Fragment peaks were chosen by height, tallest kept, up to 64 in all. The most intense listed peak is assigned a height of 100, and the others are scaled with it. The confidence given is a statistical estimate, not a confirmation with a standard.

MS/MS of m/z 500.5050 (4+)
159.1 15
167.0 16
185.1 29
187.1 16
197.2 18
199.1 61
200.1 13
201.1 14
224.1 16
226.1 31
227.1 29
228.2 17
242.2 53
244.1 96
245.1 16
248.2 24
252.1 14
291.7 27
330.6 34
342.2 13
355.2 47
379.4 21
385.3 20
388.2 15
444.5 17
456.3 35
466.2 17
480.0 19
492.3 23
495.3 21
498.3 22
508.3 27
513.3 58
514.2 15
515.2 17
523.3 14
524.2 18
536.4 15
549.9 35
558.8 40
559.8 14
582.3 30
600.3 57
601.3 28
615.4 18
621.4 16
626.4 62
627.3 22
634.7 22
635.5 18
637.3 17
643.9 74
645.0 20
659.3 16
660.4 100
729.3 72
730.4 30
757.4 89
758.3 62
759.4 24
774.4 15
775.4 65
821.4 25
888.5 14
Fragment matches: 185.1 (y1), 242.2 (y2), 355.2 (y3), 456.3 (y4), 513.3 (y5), 600.3 (y6), 466.2 (b5), 523.3 (b6), 637.3 (b7), 821.4 (b9), 480.0 (b10^2), 508.3 (b11^2), 558.8 (b12^2), 615.4 (b13^2), 643.9 (b14^2), 549.9 (b12-18^2), 224.1 (b3-18 or y2-18), 514.2 (y5 isotope), 601.3 (y6 isotope)
Candidates:
1. GPSHSGNPSHGTLGLSGTLGR[+10.0083]: almost certain
PTMs: a heavy SILAC label on R21
Formula: C76[13C]6H133N25[15N]4O29
Calculated mass: 1997.9907 Da
Precursor mass error: +0.1 ppm
Order not shown by the fragments: G1-S5, P8-S9

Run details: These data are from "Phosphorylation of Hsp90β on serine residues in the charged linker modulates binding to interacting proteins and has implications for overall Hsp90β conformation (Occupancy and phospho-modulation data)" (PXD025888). Sample: Homo sapiens. Acquired on Orbitrap Fusion. Fragment m/z values are accurate only to about 0.5.